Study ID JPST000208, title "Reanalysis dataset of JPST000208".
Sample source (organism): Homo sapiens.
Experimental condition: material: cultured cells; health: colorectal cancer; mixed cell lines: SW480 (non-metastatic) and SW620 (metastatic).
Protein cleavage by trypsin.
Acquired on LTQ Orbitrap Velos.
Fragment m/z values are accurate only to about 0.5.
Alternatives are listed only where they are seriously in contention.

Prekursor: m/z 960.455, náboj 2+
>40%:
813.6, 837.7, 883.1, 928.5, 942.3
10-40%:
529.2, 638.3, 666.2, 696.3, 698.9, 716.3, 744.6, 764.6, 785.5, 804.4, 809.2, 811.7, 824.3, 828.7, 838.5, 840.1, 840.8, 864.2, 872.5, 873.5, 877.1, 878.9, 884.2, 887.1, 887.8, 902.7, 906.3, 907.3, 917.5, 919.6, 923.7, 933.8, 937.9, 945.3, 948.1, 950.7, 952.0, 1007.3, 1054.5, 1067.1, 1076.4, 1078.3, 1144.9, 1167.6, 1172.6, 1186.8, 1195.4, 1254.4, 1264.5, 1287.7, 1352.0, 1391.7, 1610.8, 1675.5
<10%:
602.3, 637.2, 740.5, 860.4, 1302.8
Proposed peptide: M(ox)FPHHSITESVNYDVK (confidence 99%)
PTMs: oxidation on M1
Backbone bonds with an ion: 10 of 15
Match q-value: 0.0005
Protein match: Nuclear pore complex protein Nup133 (NUP133, Q8WUM0)
Taxon: Homo sapiens
Residues the ladder does not order: P3-H4, T8-E9, S10-V11, N12-D14
Ions assigned: 529.2 (b4) | 638.3 (y5) | 666.2 (b5) | 696.3 (y12++) | 813.6 (y14++) | 824.3 (y7) | 837.7 (b14++) | 838.5 (a7) | 887.1 (y15++) | 887.8 (b15++) | 1054.5 (y9) | 1167.6 (y10) | 1264.5 (b11-H2O) | 1391.7 (y12)